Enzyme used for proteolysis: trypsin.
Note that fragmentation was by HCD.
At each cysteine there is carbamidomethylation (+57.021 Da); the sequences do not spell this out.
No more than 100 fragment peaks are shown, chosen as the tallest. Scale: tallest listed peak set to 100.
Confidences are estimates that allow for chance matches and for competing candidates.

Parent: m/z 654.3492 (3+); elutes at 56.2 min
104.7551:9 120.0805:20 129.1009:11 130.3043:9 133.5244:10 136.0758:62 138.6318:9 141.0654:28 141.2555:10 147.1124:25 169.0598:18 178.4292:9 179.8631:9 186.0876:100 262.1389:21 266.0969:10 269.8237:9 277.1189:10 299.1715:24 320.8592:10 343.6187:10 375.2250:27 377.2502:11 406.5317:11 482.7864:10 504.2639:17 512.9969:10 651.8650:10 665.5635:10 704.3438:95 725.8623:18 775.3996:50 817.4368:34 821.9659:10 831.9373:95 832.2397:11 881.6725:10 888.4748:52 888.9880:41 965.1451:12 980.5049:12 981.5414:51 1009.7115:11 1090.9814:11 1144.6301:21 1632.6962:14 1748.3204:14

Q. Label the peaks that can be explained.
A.
mz,ion
147.11,y1+
262.14,y2+
375.23,y3+
504.26,y4+
704.34,y6+
817.44,y7+
980.50,y8+
725.86,y12++
775.40,y13++
831.94,y14++
888.47,y15++
186.09,b2+
299.17,b3+
981.54,b9+
1144.63,b10+
129.10,y1-H2O+
169.06,b2-NH3+
136.08,imm Y

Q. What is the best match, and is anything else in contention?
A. ANLLVREANYIAEELDK
Assignment confidence: very high, 99%

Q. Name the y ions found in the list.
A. y1, y2, y3, y4, y6, y7, y8, y12, y13, y14 and y15.

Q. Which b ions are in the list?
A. b2, b3, b9 and b10.

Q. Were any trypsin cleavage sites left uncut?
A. Uncut after R6; total 1.